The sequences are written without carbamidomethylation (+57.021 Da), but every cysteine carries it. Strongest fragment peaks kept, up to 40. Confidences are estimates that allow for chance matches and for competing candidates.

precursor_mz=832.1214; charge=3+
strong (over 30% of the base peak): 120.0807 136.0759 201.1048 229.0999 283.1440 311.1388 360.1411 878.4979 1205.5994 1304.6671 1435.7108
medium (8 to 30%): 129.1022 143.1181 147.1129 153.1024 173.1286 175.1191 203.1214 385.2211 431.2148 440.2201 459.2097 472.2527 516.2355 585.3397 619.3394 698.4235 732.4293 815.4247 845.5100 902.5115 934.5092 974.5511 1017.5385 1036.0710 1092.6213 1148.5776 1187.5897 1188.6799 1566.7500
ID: FYISVEPLNDKTIELISNGTIK, probability 90%
Formula: C114H184N26O36
Calculated monoisotopic mass: 2493.3367 Da
Error: +2.3 ppm
Share of listed intensity explained: 38%
Marked peaks: immonium F (120.0807) | y1-H2O (129.1022) | immonium Y (136.0759) | y1 (147.1129) | a2 (283.1440) | b2 (311.1388) | y6 (619.3394) | y7 (732.4293) | y8 (845.5100) | y16^2 (878.4979) | y17-NH3^2 (934.5092) | y9 (974.5511) | y19^2 (1036.0710) | y20^2 (1092.6213) | y11 (1188.6799)

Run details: Sample conditions: organism: Metallosphaera javensis; material: whole cells; treatment: none (host monoculture). The peptides result from digestion with trypsin. Instrument and fragmentation method: Orbitrap Exploris 480, HCD.